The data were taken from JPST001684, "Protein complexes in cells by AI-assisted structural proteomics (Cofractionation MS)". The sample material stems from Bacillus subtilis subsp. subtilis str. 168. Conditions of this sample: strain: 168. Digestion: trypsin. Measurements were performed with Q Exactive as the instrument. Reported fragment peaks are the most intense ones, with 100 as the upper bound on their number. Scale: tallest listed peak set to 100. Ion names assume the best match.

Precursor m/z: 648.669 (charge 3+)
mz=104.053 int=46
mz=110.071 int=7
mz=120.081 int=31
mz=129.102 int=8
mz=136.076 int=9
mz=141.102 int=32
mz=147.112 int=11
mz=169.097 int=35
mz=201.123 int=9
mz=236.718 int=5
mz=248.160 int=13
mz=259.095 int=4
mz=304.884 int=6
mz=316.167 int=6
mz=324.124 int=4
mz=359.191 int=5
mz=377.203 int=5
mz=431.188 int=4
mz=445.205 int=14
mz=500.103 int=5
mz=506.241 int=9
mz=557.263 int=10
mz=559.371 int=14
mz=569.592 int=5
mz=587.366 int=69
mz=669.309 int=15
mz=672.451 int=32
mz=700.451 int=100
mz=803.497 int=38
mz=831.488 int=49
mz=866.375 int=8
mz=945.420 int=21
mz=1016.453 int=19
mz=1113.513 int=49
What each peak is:
700.451  b6
587.366  b5
831.488  b7
1113.513  y9
104.053  imm M
803.497  a7
169.097  PA internal
672.451  a6
141.102  PA-28 internal
120.081  imm F
945.420  y7
1016.453  y8
669.309  y5
445.205  PAFE internal
559.371  a5
248.160  y2
147.112  y1
557.263  y9^2
136.076  imm Y
506.241  y4
129.102  y1-18
316.167  PAF internal
359.191  y3-18
377.203  y3
Top hit: RFLAVLMPAFEYEETK, 99%
PTMs: none
Molecular formula: C91H138N20O25S
Calculated monoisotopic mass: 1942.9863 Da
Share of listed intensity explained: 92%
Bond coverage: 10 of 15
Protein: DNA topoisomerase 3 (topB, P96583)
Residues: 394-409
Residues whose order the peaks leave open: R1-V5, F10-E11